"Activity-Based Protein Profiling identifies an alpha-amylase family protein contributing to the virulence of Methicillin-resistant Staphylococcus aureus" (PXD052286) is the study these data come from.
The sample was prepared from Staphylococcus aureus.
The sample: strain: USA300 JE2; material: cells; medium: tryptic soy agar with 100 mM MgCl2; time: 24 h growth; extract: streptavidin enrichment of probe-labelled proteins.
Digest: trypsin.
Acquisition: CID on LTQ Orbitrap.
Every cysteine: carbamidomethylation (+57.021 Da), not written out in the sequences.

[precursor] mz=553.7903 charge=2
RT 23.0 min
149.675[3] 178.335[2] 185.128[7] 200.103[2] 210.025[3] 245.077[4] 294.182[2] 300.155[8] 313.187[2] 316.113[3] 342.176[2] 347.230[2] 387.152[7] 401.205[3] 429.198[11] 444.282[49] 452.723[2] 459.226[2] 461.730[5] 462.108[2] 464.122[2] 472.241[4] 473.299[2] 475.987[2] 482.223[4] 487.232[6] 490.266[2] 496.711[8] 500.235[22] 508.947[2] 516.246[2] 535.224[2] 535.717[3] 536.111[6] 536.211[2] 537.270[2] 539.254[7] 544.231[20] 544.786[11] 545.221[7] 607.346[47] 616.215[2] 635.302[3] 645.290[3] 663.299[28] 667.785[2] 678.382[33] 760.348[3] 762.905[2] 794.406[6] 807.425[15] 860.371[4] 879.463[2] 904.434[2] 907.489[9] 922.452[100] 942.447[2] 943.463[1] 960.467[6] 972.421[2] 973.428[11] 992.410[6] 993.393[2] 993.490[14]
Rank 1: IADEAYPSIK
ID confidence: 99%
Modifications: none; Formula: C50H79N11O17; Monoisotopic mass: 1105.5655 Da; Matched intensity: 74%; Cleavages seen: 8 of 9; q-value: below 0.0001; Precursor neutral mass: 1105.566 Da
Assignments: 185.128 [b2] | 245.077 [int DE] | 300.155 [b3] | 316.113 [int ADE] | 347.230 [y3] | 387.152 [int ADEA] | 401.205 [a4] | 429.198 [b4] | 444.282 [y4] | 452.723 [y8-18^2+] | 461.730 [y8^2+] | 472.241 [a5] | 482.223 [b5-18] | 500.235 [b5] | 544.786 [prec-18^2+] | 607.346 [y5] | 635.302 [a6] | 645.290 [b6-18] | 663.299 [b6] | 678.382 [y6] | 760.348 [b7] | 807.425 [y7] | 904.434 [y8-18] | 922.452 [y8] | 960.467 [b9] | 993.490 [y9]